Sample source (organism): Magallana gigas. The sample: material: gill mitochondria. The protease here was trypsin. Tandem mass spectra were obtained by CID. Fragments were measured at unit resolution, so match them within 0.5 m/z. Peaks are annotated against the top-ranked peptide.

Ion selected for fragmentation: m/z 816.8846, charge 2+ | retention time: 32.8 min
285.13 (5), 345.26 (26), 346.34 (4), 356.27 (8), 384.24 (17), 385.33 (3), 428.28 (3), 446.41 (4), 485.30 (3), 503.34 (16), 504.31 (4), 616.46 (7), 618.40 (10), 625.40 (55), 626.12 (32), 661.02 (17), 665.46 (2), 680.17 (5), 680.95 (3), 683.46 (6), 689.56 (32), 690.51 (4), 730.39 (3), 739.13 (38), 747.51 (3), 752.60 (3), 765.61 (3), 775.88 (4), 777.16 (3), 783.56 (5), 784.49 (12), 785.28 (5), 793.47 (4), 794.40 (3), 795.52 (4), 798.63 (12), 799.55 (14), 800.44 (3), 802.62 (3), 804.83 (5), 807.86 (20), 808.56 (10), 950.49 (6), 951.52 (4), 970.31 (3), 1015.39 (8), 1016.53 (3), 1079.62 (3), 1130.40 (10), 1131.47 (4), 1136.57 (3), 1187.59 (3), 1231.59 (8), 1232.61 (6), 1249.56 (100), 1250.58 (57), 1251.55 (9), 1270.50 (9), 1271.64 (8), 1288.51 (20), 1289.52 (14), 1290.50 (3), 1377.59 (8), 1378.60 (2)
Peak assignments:
ion	m/z
y3 +P(ox)GR	345.26
y4 +T	446.41
y5 +G	503.34
y6 +D	618.40
y9 +QGF	950.49
y10 +E	1079.62
y11 +G	1136.57
y12 +P(ox)	1249.56
y12++	625.40
y13++ +A	661.02
y14 +G	1377.59
y14++	689.56
y15++ +V	739.13
b5	384.24
b8 +P(ox)GE	683.46
b11 +QGF	1015.39
b12 +D	1130.40
b13 +G	1187.59
b14 +T	1288.51
y4-H2O	428.28
y5-H2O	485.30
y12-H2O	1231.59
b8-H2O	665.46
b9-H2O	793.47
b14-H2O	1270.50
a4	285.13
a5	356.27
p-H2O++	807.86
b5 M+1	385.33
y5 M+1	504.31
y9 M+1	951.52
b11 M+1	1016.53
b12 M+1	1131.47
y12 M+1	1250.58
b14 M+1	1289.52
y14 M+1	1378.60
Match: GVVGAP(ox)GEQGFDGTP(ox)GR
Confidence: 75%
Neutral mass: 1631.755 Da